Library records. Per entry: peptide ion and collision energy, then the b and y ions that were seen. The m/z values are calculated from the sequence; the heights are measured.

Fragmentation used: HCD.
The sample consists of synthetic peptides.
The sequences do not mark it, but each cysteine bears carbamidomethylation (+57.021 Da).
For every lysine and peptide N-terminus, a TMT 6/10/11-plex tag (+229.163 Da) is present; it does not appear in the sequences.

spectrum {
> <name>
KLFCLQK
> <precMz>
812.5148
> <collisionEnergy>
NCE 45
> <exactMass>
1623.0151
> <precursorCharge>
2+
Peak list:
376.276 <450> <y1>
504.334 <230> <y2>
560.851 <10> <b5(2+)>
587.428 <1000> <b1>
617.418 <120> <y3>
700.512 <350> <b2>
777.449 <150> <y4>
847.581 <250> <b3>
924.517 <130> <y5>
1007.611 <160> <b4>
1037.602 <120> <y6>
1120.695 <80> <b5>
1248.754 <50> <b6>
}

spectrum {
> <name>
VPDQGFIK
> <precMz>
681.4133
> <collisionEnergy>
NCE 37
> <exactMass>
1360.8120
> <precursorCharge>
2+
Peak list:
329.239 <1000> <b1>
376.276 <470> <y1>
426.291 <10> <b2>
489.360 <240> <y2>
517.298 <30> <y7(2+)>
541.318 <290> <b3>
636.428 <90> <y3>
669.377 <40> <b4>
693.450 <200> <y4>
726.398 <40> <b5>
821.508 <300> <y5>
873.467 <70> <b6>
936.535 <80> <y6>
986.551 <40> <b7>
1033.588 <930> <y7>
}

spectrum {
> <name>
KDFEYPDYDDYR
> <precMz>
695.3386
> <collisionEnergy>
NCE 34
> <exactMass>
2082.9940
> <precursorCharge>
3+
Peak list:
175.119 <110> <y1>
294.218 <20> <b1(2+)>
338.182 <1000> <y2>
351.731 <390> <b2(2+)>
425.265 <40> <b3(2+)>
453.209 <100> <y3>
472.193 <20> <y7(2+)>
489.787 <390> <b4(2+)>
568.236 <10> <y4>
571.318 <230> <b5(2+)>
587.428 <10> <b1>
619.845 <20> <b6(2+)>
677.358 <320> <b7(2+)>
702.455 <30> <b2>
731.299 <140> <y5>
758.890 <30> <b8(2+)>
816.403 <100> <b9(2+)>
846.326 <30> <y6>
849.523 <10> <b3>
873.917 <340> <b10(2+)>
943.379 <110> <y7>
978.566 <60> <b4>
1106.443 <30> <y8>
1141.629 <40> <b5>
1382.554 <30> <y10>
}

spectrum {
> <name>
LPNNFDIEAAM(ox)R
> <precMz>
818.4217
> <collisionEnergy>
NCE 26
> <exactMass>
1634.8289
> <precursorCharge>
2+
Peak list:
175.119 <90> <y1>
343.254 <1000> <b1>
440.307 <20> <b2>
464.229 <110> <y4>
554.350 <10> <b3>
593.271 <20> <y5>
647.298 <130> <y11(2+)>
668.393 <40> <b4>
706.355 <230> <y6>
815.461 <30> <b5>
821.382 <40> <y7>
930.488 <320> <b6>
968.451 <20> <y8>
1043.572 <50> <b7>
1082.494 <20> <y9>
1172.615 <150> <b8>
1196.536 <20> <y10>
1243.652 <50> <b9>
1293.589 <620> <y11>
1314.689 <50> <b10>
1461.724 <20> <b11>
}